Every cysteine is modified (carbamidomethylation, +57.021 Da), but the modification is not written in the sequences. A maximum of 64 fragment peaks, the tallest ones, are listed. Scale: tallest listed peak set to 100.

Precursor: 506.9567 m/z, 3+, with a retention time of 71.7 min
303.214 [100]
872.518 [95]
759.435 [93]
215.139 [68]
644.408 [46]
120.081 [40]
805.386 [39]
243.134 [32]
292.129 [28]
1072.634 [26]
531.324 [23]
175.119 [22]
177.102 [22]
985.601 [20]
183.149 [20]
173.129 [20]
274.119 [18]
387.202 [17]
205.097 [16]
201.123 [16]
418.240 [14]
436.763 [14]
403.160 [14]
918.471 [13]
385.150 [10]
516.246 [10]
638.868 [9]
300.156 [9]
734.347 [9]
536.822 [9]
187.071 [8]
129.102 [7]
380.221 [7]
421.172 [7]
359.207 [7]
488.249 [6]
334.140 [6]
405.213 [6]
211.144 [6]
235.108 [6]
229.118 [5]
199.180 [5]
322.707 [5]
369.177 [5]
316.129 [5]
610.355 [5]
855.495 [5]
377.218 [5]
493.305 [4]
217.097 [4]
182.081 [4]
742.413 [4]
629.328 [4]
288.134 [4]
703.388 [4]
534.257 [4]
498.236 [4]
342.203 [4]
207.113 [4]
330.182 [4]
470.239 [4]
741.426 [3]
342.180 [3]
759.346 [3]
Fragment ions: y1+ at 175.119; y2+ at 303.214; y3+ at 418.240; y4+ at 531.324; y5+ at 644.408; y5++ at 322.707; y6+ at 759.435; y6++ at 380.221; y7+ at 872.518; y7++ at 436.763; y8+ at 985.601; y8++ at 493.305; y9+ at 1072.634; y9++ at 536.822; y10++ at 610.355; y11++ at 638.868; y12++ at 703.388; b2+ at 243.134; b3+ at 300.156; b5+ at 534.257; y6-H2O+ at 741.426; y7-NH3+ at 855.495; b5-H2O+ at 516.246; b6-H2O+ at 629.328; b7-H2O+ at 742.413; a2+ at 215.139; int(SI-CO) at 173.129; int(GF-CO) at 177.102; int(EG) at 187.071; int(SI) at 201.123; int(GF) at 205.097; int(FS-CO) at 207.113; int(FS-H2O) at 217.097; int(ID) at 229.118; int(FS) at 235.108; int(GFS-H2O) at 274.119; int(GFS) at 292.129; int(EGF-H2O) at 316.129; int(EGF) at 334.140; int(IID) at 342.203; int(GFSI) at 405.213; int(EGFS) at 421.172; imm(F) at 120.081
Rank 1: IEGFSIIDIIDKR, 99%
Explained intensity: 82%
Bond coverage: 12 of 12
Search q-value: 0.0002
Residues the ladder does not order: none

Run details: The peptides result from digestion with trypsin. MS/MS on Orbitrap Exploris 480, fragmentation by HCD.